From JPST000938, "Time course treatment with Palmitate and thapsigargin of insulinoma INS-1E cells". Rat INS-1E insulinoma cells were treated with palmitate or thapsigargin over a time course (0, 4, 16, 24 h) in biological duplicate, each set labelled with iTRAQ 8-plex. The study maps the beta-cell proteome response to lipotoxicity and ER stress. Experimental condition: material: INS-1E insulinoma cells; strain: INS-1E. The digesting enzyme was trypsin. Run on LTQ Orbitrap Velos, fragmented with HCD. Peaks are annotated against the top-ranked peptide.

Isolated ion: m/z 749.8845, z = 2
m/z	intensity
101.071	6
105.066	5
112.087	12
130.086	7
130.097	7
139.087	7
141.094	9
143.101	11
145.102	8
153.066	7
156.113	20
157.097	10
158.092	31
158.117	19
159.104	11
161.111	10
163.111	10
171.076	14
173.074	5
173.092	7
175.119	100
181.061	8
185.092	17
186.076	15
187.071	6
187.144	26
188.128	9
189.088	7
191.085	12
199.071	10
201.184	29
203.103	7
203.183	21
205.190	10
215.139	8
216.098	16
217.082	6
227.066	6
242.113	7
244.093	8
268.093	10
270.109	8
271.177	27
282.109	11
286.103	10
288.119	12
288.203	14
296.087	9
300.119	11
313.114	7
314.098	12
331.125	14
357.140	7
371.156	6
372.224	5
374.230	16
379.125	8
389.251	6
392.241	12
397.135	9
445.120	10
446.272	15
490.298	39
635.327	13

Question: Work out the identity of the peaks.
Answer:
m/z 101.071: Q immonium
m/z 112.087: R-NH3 immonium
m/z 158.092: y_1-NH3+
m/z 175.119: y_1+
m/z 270.109: int(TAD-H2O)
m/z 271.177: y_2-NH3+
m/z 288.119: int(TAD)
m/z 288.203: y_2+
m/z 313.114: int(QDS-H2O)
m/z 331.125: int(QDS)
m/z 372.224: y_3-NH3+
m/z 389.251: y_3+
m/z 392.241: b_1+
m/z 490.298: y_4+
m/z 635.327: b_3+

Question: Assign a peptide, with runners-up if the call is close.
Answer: [+304.2054]-SQDSTADTTLR
Estimated confidence: 99%
Alternative assignments: none close

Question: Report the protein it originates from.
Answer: Treacher Collins Franceschetti syndrome 1, homolog (Predicted), isoform CRA_a (Tcof1_predicted, A6IXE0, Rattus norvegicus), residues 1129 to 1139; number of other genes with the same peptide: 1.

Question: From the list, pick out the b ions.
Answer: b1 and b3.